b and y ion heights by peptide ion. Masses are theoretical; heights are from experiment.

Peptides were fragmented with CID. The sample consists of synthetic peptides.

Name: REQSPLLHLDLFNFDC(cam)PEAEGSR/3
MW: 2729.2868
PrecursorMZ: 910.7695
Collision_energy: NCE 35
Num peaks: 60
260.130 1 y5++
262.151 1 y2
286.151 1 b2
319.172 9 y3
356.193 1 b6++
373.177 2 y7++
414.210 3 b3
448.215 6 y4
453.193 2 y8++
481.264 32 b8++
501.242 9 b4
519.252 17 y5
537.806 26 b9++
584.240 3 y10++
595.320 100 b10++
598.294 3 b5
641.262 3 y11++
648.295 8 y6
651.862 82 b11++
711.378 41 b6
714.796 3 y12++
725.396 34 b12++
745.348 52 y7
771.338 4 y13++
782.418 80 b13++
824.462 84 b7
828.852 6 y14++
855.952 73 b14++
905.378 8 y8
913.465 4 b15++
953.923 26 y16++
961.521 21 b8
993.481 52 b16++
1010.465 6 y17++
1020.405 52 y9
1042.007 5 b17++
1067.007 16 y18++
1074.605 13 b9
1106.528 23 b18++
1115.533 14 y19++
1142.047 9 b19++
1159.050 2 y20++
1167.474 43 y10
1189.632 13 b10
1206.568 36 b20++
1223.079 4 y21++
1235.079 4 b21++
1278.595 9 b22++
1281.516 51 y11
1287.600 3 y22++
1302.716 6 b11
1428.585 33 y12
1449.785 5 b12
1541.669 14 y13
1563.828 1 b13
1656.696 15 y14
1710.896 1 b14
1769.780 6 y15
1825.923 1 b15
1906.839 1 y16

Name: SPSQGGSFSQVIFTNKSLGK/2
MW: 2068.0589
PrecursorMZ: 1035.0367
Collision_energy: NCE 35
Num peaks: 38
317.218 3 y3
400.183 5 b4
404.250 19 y4
457.204 7 b5
514.226 6 b6
532.345 10 y5
553.832 6 y10++
601.258 8 b7
646.388 21 y6
661.377 13 y12++
747.436 38 y7
748.326 27 b8
778.428 9 y14++
833.415 6 b16++
835.358 24 b9
835.449 24 y16++
894.504 88 y8
899.478 24 y17++
942.994 90 y18++
961.984 12 b19++
963.417 19 b10
991.521 31 y19++
1007.588 100 y9
1062.485 15 b11
1106.657 32 y10
1175.569 45 b12
1234.715 12 y11
1321.747 34 y12
1322.638 37 b13
1423.685 3 b14
1468.816 23 y13
1537.728 7 b15
1555.848 10 y14
1612.869 12 y15
1665.823 12 b16
1669.891 18 y16
1752.855 2 b17
1865.939 5 b18

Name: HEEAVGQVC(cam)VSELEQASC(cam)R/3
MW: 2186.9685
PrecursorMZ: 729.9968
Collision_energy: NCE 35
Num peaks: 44
267.109 1 b2
283.632 1 b5++
312.143 1 b6++
335.150 24 y2
375.664 1 y6++
396.151 1 b3
422.182 58 y3
432.206 3 y7++
467.188 2 b4
493.219 36 y4
496.727 1 y8++
505.722 4 b9++
540.243 5 y9++
555.256 17 b10++
566.257 11 b5
589.777 4 y10++
598.772 5 b11++
621.277 29 y5
623.278 5 b6
663.293 16 b12++
669.792 2 y11++
719.835 38 b13++
750.320 38 y6
751.337 23 b7
784.357 32 b14++
811.867 4 y14++
848.386 39 b15++
850.405 14 b8
863.404 15 y7
883.904 100 b16++
896.919 1 y16++
927.420 52 b17++
992.447 5 y8
1007.436 15 b18++
1010.436 5 b9
1079.479 14 y9
1109.504 10 b10
1178.547 2 y10
1196.536 2 b11
1325.579 4 b12
1338.578 3 y11
1437.646 1 y12
1438.663 2 b13
1567.706 1 b14

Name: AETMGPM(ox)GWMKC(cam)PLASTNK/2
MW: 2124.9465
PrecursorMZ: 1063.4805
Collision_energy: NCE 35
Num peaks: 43
302.135 2 b3
362.203 5 y3
449.235 46 y4
490.197 7 b5
520.273 28 y5
575.291 5 y10++
587.249 8 b6
618.764 15 b11++
633.357 13 y6
668.331 12 y11++
696.842 14 y12++
698.779 11 b12++
730.409 96 y7
734.285 13 b7
747.306 9 b13++
791.306 13 b8
803.848 44 b14++
818.886 53 y14++
839.366 22 b15++
847.397 57 y15++
882.882 17 b16++
890.440 100 y8
912.917 35 y16++
933.406 12 b17++
990.428 59 b18++
1018.535 96 y9
1027.962 55 y18++
1108.426 13 b10
1149.575 69 y10
1236.521 13 b11
1335.655 28 y11
1392.676 56 y12
1396.552 58 b12
1493.604 13 b13
1539.712 17 y13
1606.688 36 b14
1636.764 23 y14
1677.726 39 b15
1693.786 25 y15
1764.758 11 b16
1824.826 5 y16
1865.805 16 b17
1979.848 1 b18

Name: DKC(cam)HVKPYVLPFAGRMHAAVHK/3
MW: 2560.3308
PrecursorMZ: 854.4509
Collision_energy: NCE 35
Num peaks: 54
244.129 1 b2
263.161 1 y5++
271.113 1 b4++
284.172 4 y2
383.240 2 y3
397.211 5 y7++
404.160 4 b3
433.221 1 b7++
454.277 5 y4
503.772 1 y9++
525.314 7 y5
539.290 1 y10++
541.219 7 b4
564.287 3 b9++
620.829 7 b10++
640.287 24 b5
661.351 9 y12++
662.373 3 y6
669.355 25 b11++
717.893 6 y13++
742.890 3 b12++
767.427 24 y14++
768.382 12 b6
778.408 4 b13++
793.414 9 y7
806.919 10 b14++
865.435 3 b7
884.969 5 b15++
897.485 28 y16++
949.515 3 y8
950.490 5 b16++
961.533 31 y17++
1006.536 9 y9
1011.067 15 y18++
1028.498 3 b8
1054.538 5 b18++
1077.573 9 y10
1079.596 24 y19++
1090.056 25 b19++
1127.567 6 b9
1139.590 100 b20++
1159.612 11 y20++
1208.120 14 b21++
1223.659 3 y21++
1224.642 4 y11
1240.651 10 b10
1321.695 9 y12
1337.703 6 b11
1434.779 1 y13
1484.772 1 b12
1533.847 1 y14
1612.830 1 b14
1793.963 1 y16
1899.972 1 b16

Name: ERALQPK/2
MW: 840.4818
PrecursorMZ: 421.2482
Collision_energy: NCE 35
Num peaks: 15
147.113 30 y1
243.158 1 y4++
244.166 1 y2
278.676 1 y5++
286.151 1 b2
299.669 2 b5++
348.195 2 b6++
357.188 8 b3
372.224 2 y3
470.272 1 b4
485.308 17 y4
556.345 2 y5
598.331 2 b5
695.383 100 b6
712.446 2 y6

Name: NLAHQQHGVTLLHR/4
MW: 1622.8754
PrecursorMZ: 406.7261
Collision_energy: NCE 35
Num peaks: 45
156.593 2 y2++
175.119 4 y1
180.120 2 y4+++
213.135 4 y3++
228.134 9 b2
269.677 2 y4++
277.140 2 b7+++
282.648 1 b5++
296.147 2 b8+++
299.171 3 b3
311.519 2 y8+++
312.178 11 y2
320.200 4 y5++
329.170 2 b9+++
346.677 2 b6++
354.205 2 y9+++
369.735 3 y6++
396.891 2 y10+++
398.245 55 y7++
400.548 11 b11+++
415.207 1 b7++
425.262 8 y3
436.230 3 b4
438.242 2 b12+++
442.578 30 y11+++
466.257 100 y12+++
466.775 28 y8++
493.252 3 b9++
503.951 13 y13+++
538.346 4 y4
543.776 5 b10++
564.289 1 b5
594.833 3 y10++
600.318 9 b11++
639.394 4 y5
663.363 1 y11++
692.347 1 b6
725.389 1 b13++
738.462 1 y6
755.423 1 y13++
795.484 1 y7
829.406 1 b7
932.542 1 y8
985.496 1 b9
1086.544 1 b10

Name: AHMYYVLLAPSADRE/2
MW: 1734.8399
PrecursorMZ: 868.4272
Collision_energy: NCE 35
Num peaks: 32
304.162 3 y2
340.144 8 b3
373.177 1 y7++
419.188 1 y3
486.261 1 y9++
490.226 1 y4
496.257 1 b8++
503.207 5 b4
577.258 2 y5
580.302 1 b10++
617.327 1 y11++
659.337 1 b12++
666.270 13 b5
674.310 100 y6
745.348 94 y7
764.379 1 y13++
765.339 30 b6
794.901 8 b14++
832.909 3 y14++
858.432 16 y8
878.423 21 b7
971.516 34 y9
991.507 67 b8
1062.544 77 b9
1070.584 21 y10
1159.597 1 b10
1233.647 16 y11
1246.629 1 b11
1317.666 1 b12
1396.711 13 y12
1432.693 1 b13
1527.751 13 y13